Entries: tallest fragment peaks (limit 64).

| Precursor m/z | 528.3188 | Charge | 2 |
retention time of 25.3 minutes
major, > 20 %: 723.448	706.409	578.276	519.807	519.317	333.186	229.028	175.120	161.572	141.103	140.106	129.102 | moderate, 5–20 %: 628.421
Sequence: KLRLPDASR - 0.90
Formula: C45H82N16O13
Precursor error: -1.6 ppm
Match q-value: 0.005
Source protein: Microtubule-associated protein 1A (MAP1A, P78559)
Position in protein: 142-150
Species: Homo sapiens
Stretches of unproven order: K1-D6, A7-S8
Fragment ions:
  175.120 y1
  333.186 y3
  723.448 b6
  519.317 p-18^2
  519.807 p-17^2

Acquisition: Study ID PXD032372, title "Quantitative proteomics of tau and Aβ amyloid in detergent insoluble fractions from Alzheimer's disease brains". Derived from Homo sapiens. Recorded for this sample: material: frontal cortex; clinical group: Alzheimer's disease. The enzyme used for digestion was Lys-N. Measured on Orbitrap Eclipse (HCD).